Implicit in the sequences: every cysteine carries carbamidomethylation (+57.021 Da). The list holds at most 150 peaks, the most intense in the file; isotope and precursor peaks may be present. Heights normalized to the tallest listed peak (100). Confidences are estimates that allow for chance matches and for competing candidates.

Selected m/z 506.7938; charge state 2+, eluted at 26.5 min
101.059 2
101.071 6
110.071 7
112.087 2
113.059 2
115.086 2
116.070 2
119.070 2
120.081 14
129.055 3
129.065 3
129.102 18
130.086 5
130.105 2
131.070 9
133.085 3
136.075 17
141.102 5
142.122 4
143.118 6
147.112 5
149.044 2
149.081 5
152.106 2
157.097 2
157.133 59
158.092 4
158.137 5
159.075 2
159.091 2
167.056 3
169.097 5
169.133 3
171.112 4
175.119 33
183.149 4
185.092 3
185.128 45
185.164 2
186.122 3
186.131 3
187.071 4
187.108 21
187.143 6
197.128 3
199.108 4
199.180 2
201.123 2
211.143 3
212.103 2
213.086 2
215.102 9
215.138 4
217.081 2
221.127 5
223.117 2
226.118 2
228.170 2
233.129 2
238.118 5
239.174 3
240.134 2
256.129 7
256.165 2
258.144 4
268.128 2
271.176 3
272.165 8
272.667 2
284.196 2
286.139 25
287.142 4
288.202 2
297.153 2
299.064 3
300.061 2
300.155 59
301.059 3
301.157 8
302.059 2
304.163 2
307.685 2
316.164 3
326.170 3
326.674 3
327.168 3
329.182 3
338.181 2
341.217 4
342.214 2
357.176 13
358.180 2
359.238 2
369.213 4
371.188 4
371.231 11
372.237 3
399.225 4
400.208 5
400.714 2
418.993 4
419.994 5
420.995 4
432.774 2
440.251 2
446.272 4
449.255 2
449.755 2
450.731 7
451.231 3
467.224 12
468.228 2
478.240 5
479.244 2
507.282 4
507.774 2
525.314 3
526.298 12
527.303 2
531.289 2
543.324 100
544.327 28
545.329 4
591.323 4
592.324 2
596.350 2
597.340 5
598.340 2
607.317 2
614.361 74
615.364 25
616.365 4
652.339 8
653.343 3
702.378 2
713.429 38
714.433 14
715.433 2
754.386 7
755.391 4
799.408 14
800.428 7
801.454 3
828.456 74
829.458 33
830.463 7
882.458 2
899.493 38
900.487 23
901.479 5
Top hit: IADVAPSAIR
Match probability: 0.99
Alternative assignments: none
Precursor error: +1.7 ppm
Cleavages seen: 9 of 9
Protein's organism: Homo sapiens
Measured neutral mass: 1011.573 Da
Residues the ladder does not order: none
Peak labels:
* 112.087 = imm R-NH3
* 141.102 = internal AP-CO
* 143.118 = internal VA-CO
* 157.097 = internal PS-CO
* 157.133 = a_2
* 158.092 = y_1-NH3
* 158.137 = a_2 M+1
* 159.075 = internal SA
* 169.097 = internal AP
* 171.112 = internal VA
* 175.119 = y_1
* 185.092 = internal PS
* 185.128 = b_2
* 186.131 = b_2 M+1
* 187.071 = internal AD
* 187.108 = internal DV-CO
* 215.102 = internal DV
* 238.118 = internal APS-H2O
* 256.129 = internal APS
* 271.176 = y_2-NH3
* 272.165 = y_5²⁺
* 272.667 = y_5²⁺ M+1
* 286.139 = internal ADV
* 287.142 = internal ADV M+1
* 288.202 = y_2
* 300.155 = b_3
* 301.157 = b_3 M+1
* 307.685 = y_6²⁺
* 327.168 = internal APSA
* 342.214 = y_3-NH3
* 357.176 = internal ADVA
* 358.180 = internal ADVA M+1
* 359.238 = y_3
* 369.213 = internal PSAI
* 371.231 = a_4
* 372.237 = a_4 M+1
* 399.225 = b_4
* 446.272 = y_4
* 525.314 = y_5-H2O
* 526.298 = y_5-NH3
* 527.303 = y_5-NH3 M+1
* 543.324 = y_5
* 544.327 = y_5 M+1
* 545.329 = y_5 M+2
* 596.350 = y_6-H2O
* 597.340 = y_6-NH3
* 598.340 = y_6-NH3 M+1
* 614.361 = y_6
* 615.364 = y_6 M+1
* 616.365 = y_6 M+2
* 713.429 = y_7
* 714.433 = y_7 M+1
* 715.433 = y_7 M+2
* 828.456 = y_8
* 829.458 = y_8 M+1
* 830.463 = y_8 M+2
* 882.458 = y_9-NH3
* 899.493 = y_9

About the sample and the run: The sample is from Homo sapiens. Experimental condition: run type: fraction series; strain: MHCC97H; material: cells; health: hepatocellular carcinoma; method: Q Exactive, data-dependent LC-MS/MS. Fragmentation method: HCD.